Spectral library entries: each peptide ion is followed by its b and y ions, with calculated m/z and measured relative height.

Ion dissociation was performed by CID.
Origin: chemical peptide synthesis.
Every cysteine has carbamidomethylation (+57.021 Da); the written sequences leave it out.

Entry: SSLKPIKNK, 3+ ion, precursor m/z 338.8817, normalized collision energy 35
- m/z: 131.0815; Int: 4 y2²⁺
- m/z: 147.1128; Int: 265 y1
- m/z: 175.0713; Int: 215 b2
- m/z: 195.1290; Int: 10 y3²⁺
- m/z: 251.6710; Int: 5 y4²⁺
- m/z: 257.1552; Int: 12 b5²⁺
- m/z: 261.1557; Int: 55 y2
- m/z: 288.1554; Int: 5 b3
- m/z: 300.1974; Int: 118 y5²⁺
- m/z: 313.6972; Int: 10 b6²⁺
- m/z: 364.2449; Int: 178 y6²⁺
- m/z: 377.7447; Int: 66 b7²⁺
- m/z: 389.2507; Int: 78 y3
- m/z: 416.2504; Int: 70 b4
- m/z: 420.7869; Int: 999 y7²⁺
- m/z: 434.7662; Int: 243 b8²⁺
- m/z: 464.3029; Int: 715 y8²⁺
- m/z: 502.3347; Int: 17 y4
- m/z: 513.3031; Int: 14 b5
- m/z: 599.3875; Int: 459 y5
- m/z: 626.3872; Int: 21 b6
- m/z: 727.4825; Int: 4 y6
- m/z: 754.4822; Int: 6 b7
- m/z: 840.5665; Int: 1 y7

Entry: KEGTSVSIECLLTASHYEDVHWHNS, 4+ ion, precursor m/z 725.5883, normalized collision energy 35
- m/z: 220.0928; Int: 10 y2
- m/z: 227.4348; Int: 9 y5³⁺
- m/z: 252.1266; Int: 12 b5²⁺
- m/z: 258.1448; Int: 12 b2
- m/z: 272.1191; Int: 6 y4²⁺
- m/z: 315.1663; Int: 12 b3
- m/z: 340.6486; Int: 27 y5²⁺
- m/z: 341.8141; Int: 7 y8³⁺
- m/z: 345.1768; Int: 23 b7²⁺
- m/z: 357.1517; Int: 36 y3
- m/z: 390.1828; Int: 60 y6²⁺
- m/z: 396.1686; Int: 7 y9³⁺
- m/z: 416.2140; Int: 15 b4
- m/z: 447.6963; Int: 23 y7²⁺
- m/z: 466.2402; Int: 26 b9²⁺
- m/z: 494.5446; Int: 33 y12³⁺
- m/z: 503.2460; Int: 35 b5
- m/z: 512.2176; Int: 29 y8²⁺
- m/z: 528.2272; Int: 34 y13³⁺
- m/z: 543.2310; Int: 90 y4
- m/z: 546.2555; Int: 52 b10²⁺
- m/z: 565.9219; Int: 33 y14³⁺
- m/z: 571.9540; Int: 29 b16³⁺
- m/z: 602.3144; Int: 112 b6
- m/z: 602.7975; Int: 112 b11²⁺
- m/z: 603.6165; Int: 59 y15³⁺
- m/z: 626.3085; Int: 69 b17³⁺
- m/z: 659.3396; Int: 64 b12²⁺
- m/z: 662.2787; Int: 91 y10²⁺
- m/z: 669.3227; Int: 145 b18³⁺
- m/z: 680.2899; Int: 160 y5
- m/z: 689.3464; Int: 183 b7
- m/z: 705.7947; Int: 239 y11²⁺
- m/z: 707.6650; Int: 999 b19³⁺
- m/z: 709.8634; Int: 263 b13²⁺
- m/z: 737.6690; Int: 25 y18³⁺
- m/z: 741.3133; Int: 122 y12²⁺
- m/z: 745.3820; Int: 21 b14²⁺
- m/z: 766.6796; Int: 48 y19³⁺
- m/z: 779.3583; Int: 59 y6
- m/z: 788.8980; Int: 18 b15²⁺
- m/z: 791.8371; Int: 467 y13²⁺
- m/z: 802.4305; Int: 113 b8
- m/z: 828.7131; Int: 62 y21³⁺
- m/z: 848.3792; Int: 422 y14²⁺
- m/z: 848.4006; Int: 422 b22³⁺
- m/z: 857.4274; Int: 45 b16²⁺
- m/z: 862.3957; Int: 49 y22³⁺
- m/z: 881.4028; Int: 70 y23³⁺
- m/z: 894.0869; Int: 129 b23³⁺
- m/z: 894.3853; Int: 129 y7
- m/z: 904.9212; Int: 144 y15²⁺
- m/z: 924.4171; Int: 155 y24³⁺
- m/z: 931.4731; Int: 141 b9
- m/z: 938.9591; Int: 67 b17²⁺
- m/z: 984.9365; Int: 211 y16²⁺
- m/z: 1003.4804; Int: 41 b18²⁺
- m/z: 1023.4279; Int: 107 y8
- m/z: 1049.4578; Int: 111 y17²⁺
- m/z: 1060.9939; Int: 243 b19²⁺
- m/z: 1091.5038; Int: 48 b10
- m/z: 1105.9999; Int: 18 y18²⁺
- m/z: 1110.5281; Int: 44 b20²⁺
- m/z: 1186.4912; Int: 23 y9
- m/z: 1204.5878; Int: 35 b11
- m/z: 1242.5660; Int: 17 y21²⁺
- m/z: 1272.0972; Int: 8 b22²⁺
- m/z: 1293.0898; Int: 5 y22²⁺
- m/z: 1317.6719; Int: 9 b12
- m/z: 1321.6006; Int: 15 y23²⁺
- m/z: 1323.5502; Int: 7 y10
- m/z: 1340.6267; Int: 3 b23²⁺
- m/z: 1386.1219; Int: 1 y24²⁺
- m/z: 1410.5822; Int: 3 y11
- m/z: 1418.7196; Int: 3 b13
- m/z: 1481.6193; Int: 1 y12
- m/z: 1489.7567; Int: 3 b14
- m/z: 1576.7887; Int: 2 b15
- m/z: 1582.6670; Int: 1 y13

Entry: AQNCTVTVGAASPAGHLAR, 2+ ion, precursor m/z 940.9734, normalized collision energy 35
- m/z: 314.1459; Int: 7 b3
- m/z: 359.2401; Int: 18 y3
- m/z: 440.2434; Int: 8 y9²⁺
- m/z: 474.1765; Int: 13 b4
- m/z: 496.2990; Int: 21 y4
- m/z: 504.2727; Int: 3 y11²⁺
- m/z: 553.3205; Int: 41 y5
- m/z: 575.2242; Int: 12 b5
- m/z: 604.3307; Int: 5 y13²⁺
- m/z: 624.3576; Int: 16 y6
- m/z: 674.2927; Int: 42 b6
- m/z: 704.3888; Int: 16 y15²⁺
- m/z: 721.4104; Int: 367 y7
- m/z: 775.3403; Int: 23 b7
- m/z: 784.4041; Int: 46 y16²⁺
- m/z: 808.4424; Int: 308 y8
- m/z: 841.4256; Int: 147 y17²⁺
- m/z: 853.9176; Int: 4 b18²⁺
- m/z: 874.4088; Int: 71 b8
- m/z: 879.4796; Int: 238 y9
- m/z: 905.4548; Int: 33 y18²⁺
- m/z: 950.5167; Int: 122 y10
- m/z: 1002.4673; Int: 31 b10
- m/z: 1007.5381; Int: 999 y11
- m/z: 1073.5044; Int: 41 b11
- m/z: 1106.6066; Int: 186 y12
- m/z: 1160.5365; Int: 30 b12
- m/z: 1207.6542; Int: 411 y13
- m/z: 1257.5892; Int: 2 b13
- m/z: 1306.7227; Int: 90 y14
- m/z: 1328.6263; Int: 17 b14
- m/z: 1385.6478; Int: 3 b15
- m/z: 1407.7703; Int: 43 y15
- m/z: 1522.7067; Int: 27 b16
- m/z: 1567.8009; Int: 8 y16
- m/z: 1635.7908; Int: 25 b17
- m/z: 1681.8439; Int: 11 y17
- m/z: 1706.8279; Int: 37 b18

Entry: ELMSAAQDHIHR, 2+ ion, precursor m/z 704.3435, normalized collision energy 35
- m/z: 243.1339; Int: 116 b2
- m/z: 312.1779; Int: 385 y2
- m/z: 374.1744; Int: 44 b3
- m/z: 403.2068; Int: 28 y6²⁺
- m/z: 425.2619; Int: 418 y3
- m/z: 438.7254; Int: 83 y7²⁺
- m/z: 461.2065; Int: 22 b4
- m/z: 474.2439; Int: 102 y8²⁺
- m/z: 492.2162; Int: 23 b9²⁺
- m/z: 517.7599; Int: 477 y9²⁺
- m/z: 532.2435; Int: 82 b5
- m/z: 548.7582; Int: 21 b10²⁺
- m/z: 562.3209; Int: 999 y4
- m/z: 583.2802; Int: 658 y10²⁺
- m/z: 603.2807; Int: 189 b6
- m/z: 617.2877; Int: 16 b11²⁺
- m/z: 639.8222; Int: 197 y11²⁺
- m/z: 677.3478; Int: 811 y5
- m/z: 731.3392; Int: 39 b7
- m/z: 805.4064; Int: 505 y6
- m/z: 846.3662; Int: 267 b8
- m/z: 876.4435; Int: 706 y7
- m/z: 947.4806; Int: 324 y8
- m/z: 983.4251; Int: 179 b9
- m/z: 1034.5126; Int: 338 y9
- m/z: 1096.5092; Int: 396 b10
- m/z: 1165.5531; Int: 105 y10
- m/z: 1233.5681; Int: 302 b11
- m/z: 1278.6372; Int: 42 y11

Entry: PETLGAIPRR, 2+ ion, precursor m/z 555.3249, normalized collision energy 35
- m/z: 175.1190; Int: 242 y1
- m/z: 227.1026; Int: 116 b2
- m/z: 328.1503; Int: 82 b3
- m/z: 331.2201; Int: 58 y2
- m/z: 335.2114; Int: 60 y6²⁺
- m/z: 428.2728; Int: 287 y3
- m/z: 441.2344; Int: 135 b4
- m/z: 442.2773; Int: 999 y8²⁺
- m/z: 498.2558; Int: 613 b5
- m/z: 541.3569; Int: 279 y4
- m/z: 569.2930; Int: 145 b6
- m/z: 612.3940; Int: 65 y5
- m/z: 669.4155; Int: 98 y6
- m/z: 682.3770; Int: 138 b7
- m/z: 779.4298; Int: 49 b8
- m/z: 782.4995; Int: 86 y7
- m/z: 883.5472; Int: 261 y8
- m/z: 935.5309; Int: 300 b9
- m/z: 1012.5898; Int: 36 y9

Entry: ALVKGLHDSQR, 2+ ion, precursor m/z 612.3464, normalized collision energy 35
- m/z: 175.1190; Int: 9 y1
- m/z: 185.1284; Int: 39 b2
- m/z: 235.1603; Int: 1 b5²⁺
- m/z: 284.1969; Int: 44 b3
- m/z: 303.1775; Int: 10 y2
- m/z: 321.6513; Int: 17 y5²⁺
- m/z: 360.2318; Int: 2 b7²⁺
- m/z: 378.1934; Int: 4 y6²⁺
- m/z: 390.2096; Int: 327 y3
- m/z: 406.7041; Int: 41 y7²⁺
- m/z: 412.2918; Int: 18 b4
- m/z: 417.7452; Int: 1 b8²⁺
- m/z: 469.3133; Int: 37 b5
- m/z: 470.7516; Int: 427 y8²⁺
- m/z: 505.2365; Int: 143 y4
- m/z: 520.2858; Int: 379 y9²⁺
- m/z: 525.2905; Int: 8 b10²⁺
- m/z: 576.8278; Int: 47 y10²⁺
- m/z: 582.3973; Int: 124 b6
- m/z: 642.2954; Int: 293 y5
- m/z: 719.4563; Int: 93 b7
- m/z: 755.3795; Int: 122 y6
- m/z: 812.4009; Int: 999 y7
- m/z: 834.4832; Int: 228 b8
- m/z: 921.5153; Int: 10 b9
- m/z: 940.4959; Int: 186 y8
- m/z: 1039.5643; Int: 48 y9
- m/z: 1049.5739; Int: 27 b10
- m/z: 1152.6484; Int: 1 y10

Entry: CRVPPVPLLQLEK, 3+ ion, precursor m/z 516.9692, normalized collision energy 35
- m/z: 147.1128; Int: 1 y1
- m/z: 159.0732; Int: 1 b2²⁺
- m/z: 195.1234; Int: 1 y3²⁺
- m/z: 208.6074; Int: 1 b3²⁺
- m/z: 257.1338; Int: 67 b4²⁺
- m/z: 259.1526; Int: 1 y4²⁺
- m/z: 276.1554; Int: 8 y2
- m/z: 305.6601; Int: 175 b5²⁺
- m/z: 315.6947; Int: 2 y5²⁺
- m/z: 317.1390; Int: 3 b2
- m/z: 355.1943; Int: 303 b6²⁺
- m/z: 372.2367; Int: 1 y6²⁺
- m/z: 389.2395; Int: 8 y3
- m/z: 403.7207; Int: 27 b7²⁺
- m/z: 416.2075; Int: 38 b3
- m/z: 420.7631; Int: 999 y7²⁺
- m/z: 460.2628; Int: 58 b8²⁺
- m/z: 470.2973; Int: 6 y8²⁺
- m/z: 513.2602; Int: 1 b4
- m/z: 567.3501; Int: 5 y10²⁺
- m/z: 580.8340; Int: 13 b10²⁺
- m/z: 610.3130; Int: 1 b5
- m/z: 616.8843; Int: 1 y11²⁺
- m/z: 630.3821; Int: 33 y5
- m/z: 637.3761; Int: 27 b11²⁺
- m/z: 701.8974; Int: 29 b12²⁺
- m/z: 709.3814; Int: 380 b6
- m/z: 743.4662; Int: 18 y6
- m/z: 806.4341; Int: 1 b7
- m/z: 840.5189; Int: 287 y7
- m/z: 919.5182; Int: 3 b8
- m/z: 939.5873; Int: 3 y8
- m/z: 1032.6023; Int: 1 b9
- m/z: 1036.6401; Int: 1 y9
- m/z: 1160.6609; Int: 1 b10

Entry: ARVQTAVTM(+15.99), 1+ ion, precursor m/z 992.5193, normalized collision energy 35
- m/z: 327.2139; Int: 33 b3
- m/z: 366.1693; Int: 39 y3
- m/z: 437.2065; Int: 26 y4
- m/z: 455.2725; Int: 121 b4
- m/z: 538.2542; Int: 61 y5
- m/z: 556.3202; Int: 131 b5
- m/z: 627.3573; Int: 149 b6
- m/z: 666.3127; Int: 20 y6
- m/z: 726.4257; Int: 236 b7
- m/z: 765.3811; Int: 67 y7
- m/z: 827.4734; Int: 999 b8
- m/z: 921.4822; Int: 7 y8

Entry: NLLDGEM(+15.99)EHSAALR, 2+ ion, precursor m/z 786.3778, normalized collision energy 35
- m/z: 228.1343; Int: 31 b2
- m/z: 288.2030; Int: 88 y2
- m/z: 341.2183; Int: 508 b3
- m/z: 359.2401; Int: 215 y3
- m/z: 392.2090; Int: 33 y7²⁺
- m/z: 430.2773; Int: 270 y4
- m/z: 456.2453; Int: 317 b4
- m/z: 513.2667; Int: 89 b5
- m/z: 517.3093; Int: 687 y5
- m/z: 528.2267; Int: 153 b9²⁺
- m/z: 530.2480; Int: 44 y9²⁺
- m/z: 558.7587; Int: 754 y10²⁺
- m/z: 642.7799; Int: 380 b12²⁺
- m/z: 654.3682; Int: 706 y6
- m/z: 672.8143; Int: 999 y12²⁺
- m/z: 699.3219; Int: 239 b13²⁺
- m/z: 729.3563; Int: 313 y13²⁺
- m/z: 918.3873; Int: 144 b8
- m/z: 930.4462; Int: 423 y8
- m/z: 1055.4463; Int: 233 b9
- m/z: 1059.4888; Int: 289 y9
- m/z: 1116.5103; Int: 761 y10
- m/z: 1142.4783; Int: 221 b10
- m/z: 1213.5154; Int: 333 b11
- m/z: 1231.5372; Int: 851 y11
- m/z: 1284.5525; Int: 169 b12
- m/z: 1344.6212; Int: 213 y12
- m/z: 1397.6366; Int: 217 b13

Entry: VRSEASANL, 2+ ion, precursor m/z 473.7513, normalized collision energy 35
- m/z: 246.1448; Int: 220 y2
- m/z: 256.1768; Int: 47 b2
- m/z: 272.1479; Int: 1 b5²⁺
- m/z: 315.6639; Int: 5 b6²⁺
- m/z: 317.1819; Int: 70 y3
- m/z: 343.2088; Int: 12 b3
- m/z: 351.1825; Int: 52 b7²⁺
- m/z: 404.2140; Int: 88 y4
- m/z: 408.2039; Int: 999 b8²⁺
- m/z: 424.2170; Int: 3 y8²⁺
- m/z: 472.2514; Int: 1 b4
- m/z: 543.2885; Int: 158 b5
- m/z: 604.2937; Int: 4 y6
- m/z: 630.3206; Int: 159 b6
- m/z: 691.3257; Int: 45 y7
- m/z: 701.3577; Int: 456 b7
- m/z: 815.4006; Int: 286 b8
- m/z: 847.4268; Int: 2 y8

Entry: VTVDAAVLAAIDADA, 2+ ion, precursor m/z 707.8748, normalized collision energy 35
- m/z: 201.1234; Int: 10 b2
- m/z: 205.0819; Int: 98 y2
- m/z: 276.1190; Int: 461 y3
- m/z: 300.1918; Int: 14 b3
- m/z: 391.1460; Int: 103 y4
- m/z: 415.2187; Int: 30 b4
- m/z: 486.2558; Int: 70 b5
- m/z: 504.2300; Int: 151 y5
- m/z: 557.2930; Int: 128 b6
- m/z: 575.2672; Int: 338 y6
- m/z: 646.3043; Int: 262 y7
- m/z: 656.3614; Int: 515 b7
- m/z: 759.3883; Int: 859 y8
- m/z: 769.4454; Int: 182 b8
- m/z: 840.4825; Int: 360 b9
- m/z: 858.4567; Int: 66 y9
- m/z: 911.5197; Int: 192 b10
- m/z: 929.4938; Int: 58 y10
- m/z: 1000.5309; Int: 14 y11
- m/z: 1024.6038; Int: 219 b11
- m/z: 1115.5579; Int: 22 y12
- m/z: 1139.6306; Int: 999 b12
- m/z: 1210.6677; Int: 263 b13
- m/z: 1214.6263; Int: 4 y13
- m/z: 1325.6947; Int: 11 b14

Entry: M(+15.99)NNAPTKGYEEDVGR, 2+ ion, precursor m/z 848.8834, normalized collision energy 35
- m/z: 262.0856; Int: 41 b2
- m/z: 331.2088; Int: 476 y3
- m/z: 376.1285; Int: 104 b3
- m/z: 387.1842; Int: 6 b7²⁺
- m/z: 415.6949; Int: 4 b8²⁺
- m/z: 434.1958; Int: 8 y7²⁺
- m/z: 446.2358; Int: 127 y4
- m/z: 447.1656; Int: 281 b4
- m/z: 497.2266; Int: 11 b9²⁺
- m/z: 526.7540; Int: 17 y9²⁺
- m/z: 544.2184; Int: 9 b5
- m/z: 561.7479; Int: 17 b10²⁺
- m/z: 575.2784; Int: 167 y5
- m/z: 577.2778; Int: 20 y10²⁺
- m/z: 625.8042; Int: 146 y11²⁺
- m/z: 626.2692; Int: 146 b11²⁺
- m/z: 645.2661; Int: 35 b6
- m/z: 661.3228; Int: 78 y12²⁺
- m/z: 683.7827; Int: 19 b12²⁺
- m/z: 704.3210; Int: 183 y6
- m/z: 718.3442; Int: 176 y13²⁺
- m/z: 733.3168; Int: 22 b13²⁺
- m/z: 773.3610; Int: 72 b7
- m/z: 775.3657; Int: 63 y14²⁺
- m/z: 830.3825; Int: 240 b8
- m/z: 867.3843; Int: 102 y7
- m/z: 924.4058; Int: 790 y8
- m/z: 993.4459; Int: 53 b9
- m/z: 1052.5007; Int: 103 y9
- m/z: 1122.4884; Int: 61 b10
- m/z: 1153.5483; Int: 65 y10
- m/z: 1250.6012; Int: 999 y11
- m/z: 1251.5310; Int: 557 b11
- m/z: 1321.6383; Int: 127 y12
- m/z: 1366.5580; Int: 357 b12
- m/z: 1435.6812; Int: 31 y13
- m/z: 1465.6263; Int: 25 b13
- m/z: 1522.6478; Int: 22 b14
- m/z: 1549.7241; Int: 8 y14

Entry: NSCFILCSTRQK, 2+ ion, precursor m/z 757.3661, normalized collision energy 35
- m/z: 275.1714; Int: 32 y2
- m/z: 362.1129; Int: 142 b3
- m/z: 390.1951; Int: 32 y6²⁺
- m/z: 431.2725; Int: 104 y3
- m/z: 503.2791; Int: 50 y8²⁺
- m/z: 509.1813; Int: 167 b4
- m/z: 532.3202; Int: 141 y4
- m/z: 619.3522; Int: 288 y5
- m/z: 620.2841; Int: 105 b10²⁺
- m/z: 622.2654; Int: 173 b5
- m/z: 656.8287; Int: 545 y10²⁺
- m/z: 684.3134; Int: 270 b11²⁺
- m/z: 700.3447; Int: 597 y11²⁺
- m/z: 735.3494; Int: 445 b6
- m/z: 779.3829; Int: 645 y6
- m/z: 892.4669; Int: 999 y7
- m/z: 895.3801; Int: 69 b7
- m/z: 982.4121; Int: 18 b8
- m/z: 1005.5510; Int: 484 y8
- m/z: 1083.4598; Int: 27 b9
- m/z: 1152.6194; Int: 225 y9
- m/z: 1239.5609; Int: 228 b10
- m/z: 1312.6500; Int: 102 y10
- m/z: 1367.6195; Int: 149 b11

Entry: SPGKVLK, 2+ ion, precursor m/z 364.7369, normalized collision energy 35
- m/z: 147.1128; Int: 193 y1
- m/z: 185.0921; Int: 329 b2
- m/z: 235.1421; Int: 24 b5²⁺
- m/z: 242.1135; Int: 97 b3
- m/z: 244.1838; Int: 90 y4²⁺
- m/z: 260.1969; Int: 89 y2
- m/z: 272.6945; Int: 167 y5²⁺
- m/z: 291.6841; Int: 57 b6²⁺
- m/z: 321.2209; Int: 999 y6²⁺
- m/z: 359.2653; Int: 644 y3
- m/z: 370.2085; Int: 46 b4
- m/z: 469.2769; Int: 105 b5
- m/z: 487.3603; Int: 115 y4
- m/z: 544.3817; Int: 502 y5
- m/z: 582.3610; Int: 361 b6
- m/z: 641.4344; Int: 53 y6